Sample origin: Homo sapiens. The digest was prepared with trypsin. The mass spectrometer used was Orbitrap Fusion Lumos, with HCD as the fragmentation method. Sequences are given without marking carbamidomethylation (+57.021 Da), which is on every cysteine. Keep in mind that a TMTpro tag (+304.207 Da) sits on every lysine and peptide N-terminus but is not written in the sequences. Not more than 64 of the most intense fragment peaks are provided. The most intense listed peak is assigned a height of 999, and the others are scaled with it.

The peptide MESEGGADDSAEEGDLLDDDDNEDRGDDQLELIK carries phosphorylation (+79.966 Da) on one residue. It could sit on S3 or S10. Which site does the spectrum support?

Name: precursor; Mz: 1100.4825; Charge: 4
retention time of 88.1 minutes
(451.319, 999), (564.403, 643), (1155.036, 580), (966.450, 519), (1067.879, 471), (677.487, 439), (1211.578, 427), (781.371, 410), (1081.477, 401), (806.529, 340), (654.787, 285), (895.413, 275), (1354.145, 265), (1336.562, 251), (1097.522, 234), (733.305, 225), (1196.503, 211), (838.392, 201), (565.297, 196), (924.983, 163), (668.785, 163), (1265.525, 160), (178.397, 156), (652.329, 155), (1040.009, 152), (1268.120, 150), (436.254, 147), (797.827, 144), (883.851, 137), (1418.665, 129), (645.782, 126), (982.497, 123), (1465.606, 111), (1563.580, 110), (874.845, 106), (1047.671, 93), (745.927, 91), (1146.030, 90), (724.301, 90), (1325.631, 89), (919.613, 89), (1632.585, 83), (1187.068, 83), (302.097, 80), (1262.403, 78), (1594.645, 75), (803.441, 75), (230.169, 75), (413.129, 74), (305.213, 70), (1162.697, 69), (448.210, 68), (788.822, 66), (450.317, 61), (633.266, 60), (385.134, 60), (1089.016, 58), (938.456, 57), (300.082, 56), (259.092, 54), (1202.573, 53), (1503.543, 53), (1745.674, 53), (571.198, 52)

Site = S10; peptide = MESEGGADDS[+79.9663]AEEGDLLDDDDNEDRGDDQLELIK. The fragment evidence, b4 at 781.371, b7 at 966.450 and b8 at 1081.477, agrees with S10 but not with S3.

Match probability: 0.99
Matched peaks:
259.092 → int. EE
302.097 → int. ADD
305.213 → whole tag
436.254 → b1
451.319 → y1
564.403 → y2
565.297 → b2
652.329 → b3
677.487 → y3
745.927 → y10^2
781.371 → b4
803.441 → y11^2
806.529 → y4
838.392 → b5
895.413 → b6
919.613 → y5
924.983 → y13^2
938.456 → a7
966.450 → b7
982.497 → y14^2
1040.009 → y15^2
1047.671 → y6
1081.477 → b8
1089.016 → y16-NH3^2
1097.522 → y16^2
1146.030 → y17-H2O^2
1155.036 → y17^2
1162.697 → y7
1196.503 → b9
1202.573 → y18-H2O^2
1211.578 → y18^2
1265.525 → b10-H3PO4
1268.120 → y19^2
1325.631 → y20^2
1336.562 → b11-H3PO4
1354.145 → y21^2
1418.665 → y22^2
1465.606 → b12-H3PO4
1563.580 → b12
1594.645 → b13-H3PO4